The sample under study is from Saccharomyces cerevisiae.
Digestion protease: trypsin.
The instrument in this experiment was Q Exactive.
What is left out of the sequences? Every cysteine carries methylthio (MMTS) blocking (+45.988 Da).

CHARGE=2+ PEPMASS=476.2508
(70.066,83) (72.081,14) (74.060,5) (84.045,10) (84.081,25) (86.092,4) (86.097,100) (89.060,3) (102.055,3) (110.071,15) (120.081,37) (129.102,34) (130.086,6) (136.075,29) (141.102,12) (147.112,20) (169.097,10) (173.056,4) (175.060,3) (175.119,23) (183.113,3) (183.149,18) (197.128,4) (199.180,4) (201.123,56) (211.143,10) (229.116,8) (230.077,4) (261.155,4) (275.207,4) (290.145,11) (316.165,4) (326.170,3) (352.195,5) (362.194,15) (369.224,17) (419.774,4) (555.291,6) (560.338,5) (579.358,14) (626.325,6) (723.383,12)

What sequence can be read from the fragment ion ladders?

The precursor is at m/z 476.2508, its charge is 2+, and its neutral mass is 950.487 Da.

y-ion series, C-terminus onward, starting at 19.018 (water plus a proton):
y1 147.112: +128.094 = K
y2 261.155: +114.043 = N
y4 555.291: +294.136 = tentatively F + F
y5 626.325: +71.034 = A
y6 723.383: +97.058 = P
Difference between MH+ and the last y ion: 228.11 = maybe D + L/I, or E + V, or M + P; order not shown

b ladder (N-terminus first), start = proton (1.007):
b2 229.116: +228.109 = maybe D + L/I, or E + V, or M + P; order not shown
b3 326.170: +97.054 = P

Sequence with mass gaps: [228.109]PA[294.136]NK.

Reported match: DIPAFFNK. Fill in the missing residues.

Gap 228.109 -> DI (228.111)
Gap 294.136 -> FF (294.137)
The whole peptide comes to 950.486 Da, against 950.487 measured.

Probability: 0.98
Peak annotations:
y1 +K 147.112
y2 +N 261.155
y4 +FF 555.291
y5 +A 626.325
y6 +P 723.383
y6 2+ 362.194
b2 +DI 229.116
b3 +P 326.170
y1-H2O 129.102
y1-NH3 130.086
a2 201.123
int. PA-CO 141.102
int. PA 169.097
int. IP-CO 183.149
int. IP 211.143
int. PAF 316.165
imm(P) 70.066
imm(K-NH3) 84.081
imm(L/I) 86.097
imm(F) 120.081